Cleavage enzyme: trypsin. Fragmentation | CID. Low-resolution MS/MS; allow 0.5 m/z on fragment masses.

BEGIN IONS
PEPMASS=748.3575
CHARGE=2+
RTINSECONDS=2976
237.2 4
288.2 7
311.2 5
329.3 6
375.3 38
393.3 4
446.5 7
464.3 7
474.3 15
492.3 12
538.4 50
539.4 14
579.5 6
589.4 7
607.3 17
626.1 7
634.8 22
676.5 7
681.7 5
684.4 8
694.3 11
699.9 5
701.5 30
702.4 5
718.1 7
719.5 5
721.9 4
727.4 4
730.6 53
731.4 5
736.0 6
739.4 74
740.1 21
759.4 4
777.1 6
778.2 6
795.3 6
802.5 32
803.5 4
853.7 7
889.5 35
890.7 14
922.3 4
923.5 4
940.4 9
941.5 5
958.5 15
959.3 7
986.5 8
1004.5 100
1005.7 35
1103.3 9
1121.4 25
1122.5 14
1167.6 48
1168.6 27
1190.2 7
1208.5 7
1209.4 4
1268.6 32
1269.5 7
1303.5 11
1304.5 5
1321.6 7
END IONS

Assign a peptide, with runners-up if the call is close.
AGVTYDSTYYSLR 99%

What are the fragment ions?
{"y2 +LR": 288.2, "y3 +S": 375.3, "y4 +Y": 538.4, "y5 +Y": 701.5, "y6 +T": 802.5, "y7 +S": 889.5, "y8 +D": 1004.5, "y9 +Y": 1167.6, "y10 +T": 1268.6, "y10++": 634.8, "b4": 329.3, "b5 +Y": 492.3, "b6 +D": 607.3, "b7 +S": 694.3, "b8 +T": 795.3, "b9 +Y": 958.5, "b10 +Y": 1121.4, "b11 +S": 1208.5, "b12 +L": 1321.6, "y8-H2O": 986.5, "b4-H2O": 311.2, "b5-H2O": 474.3, "b6-H2O": 589.4, "b9-H2O": 940.4, "a5": 464.3, "precursor-H2O++": 739.4, "y4 iso1": 539.4, "y5 iso1": 702.4, "y6 iso1": 803.5, "b9-H2O iso1": 941.5, "y8 iso1": 1005.7, "b10 iso1": 1122.5, "y9 iso1": 1168.6, "b11 iso1": 1209.4, "y10 iso1": 1269.5}